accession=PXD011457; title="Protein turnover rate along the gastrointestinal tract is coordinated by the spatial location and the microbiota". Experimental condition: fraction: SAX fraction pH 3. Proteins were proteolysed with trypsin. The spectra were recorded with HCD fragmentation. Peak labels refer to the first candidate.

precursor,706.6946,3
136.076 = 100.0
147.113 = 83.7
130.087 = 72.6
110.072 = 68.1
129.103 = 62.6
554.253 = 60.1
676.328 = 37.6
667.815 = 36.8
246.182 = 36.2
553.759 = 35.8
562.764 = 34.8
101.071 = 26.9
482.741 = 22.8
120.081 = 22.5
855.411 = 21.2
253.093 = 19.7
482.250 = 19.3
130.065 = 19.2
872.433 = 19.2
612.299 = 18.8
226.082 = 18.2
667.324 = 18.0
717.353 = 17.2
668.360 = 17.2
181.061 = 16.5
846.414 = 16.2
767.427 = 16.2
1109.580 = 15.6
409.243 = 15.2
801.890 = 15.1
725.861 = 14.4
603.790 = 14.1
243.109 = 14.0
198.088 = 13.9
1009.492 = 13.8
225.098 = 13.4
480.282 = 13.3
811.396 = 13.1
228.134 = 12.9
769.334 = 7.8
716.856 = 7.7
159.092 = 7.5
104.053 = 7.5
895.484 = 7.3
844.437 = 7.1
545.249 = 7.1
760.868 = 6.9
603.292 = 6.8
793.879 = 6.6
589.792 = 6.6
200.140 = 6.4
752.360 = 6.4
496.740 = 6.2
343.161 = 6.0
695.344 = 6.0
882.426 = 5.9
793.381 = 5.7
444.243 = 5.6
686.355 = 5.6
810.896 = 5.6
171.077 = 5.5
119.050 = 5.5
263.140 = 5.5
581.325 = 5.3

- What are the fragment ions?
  {"y(1) +K": 147.113, "y(2) +V": 246.182, "y(3) +Y": 409.243, "y(4) +A": 480.282, "y(5) +T": 581.325, "y(6) +S": 668.360, "y(7) +V": 767.427, "y(8) +Q": 895.484, "y(10) +DV": 1109.580, "y(12)++ +WH": 716.856, "b(2) +QN": 243.109, "b(6)": 686.355, "b(7) +W": 872.433, "b(8) +H": 1009.492, "b(9)++ +D": 562.764, "b(10)++ +V": 612.299, "b(11)++ +Q": 676.328, "b(12)++ +V": 725.861, "b(15)++ +STA": 855.411, "y(1)-H2O": 129.103, "y(1)-NH3": 130.087, "b(2)-H2O": 225.098, "b(2)-NH3": 226.082, "b(8)-NH3++": 496.740, "b(9)-H2O++": 553.759, "b(9)-NH3++": 554.253, "b(10)-H2O++": 603.292, "b(10)-NH3++": 603.790, "b(11)-H2O++": 667.324, "b(11)-NH3++": 667.815, "b(12)-NH3++": 717.353, "b(13)-NH3++": 760.868, "b(14)-H2O++": 810.896, "b(14)-NH3++": 811.396, "b(15)-H2O++": 846.414, "a(1)": 101.071, "a(7)": 844.437, "internal-NL-CO": 200.140, "internal-NL": 228.134, "internal-HD": 253.093, "internal-YV": 263.140, "internal-DVQ": 343.161, "immonium H": 110.072, "immonium Y": 136.076, "immonium W": 159.092}

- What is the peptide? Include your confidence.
  * QNLSRSWHDVQVSTAYVK (confident, 99%)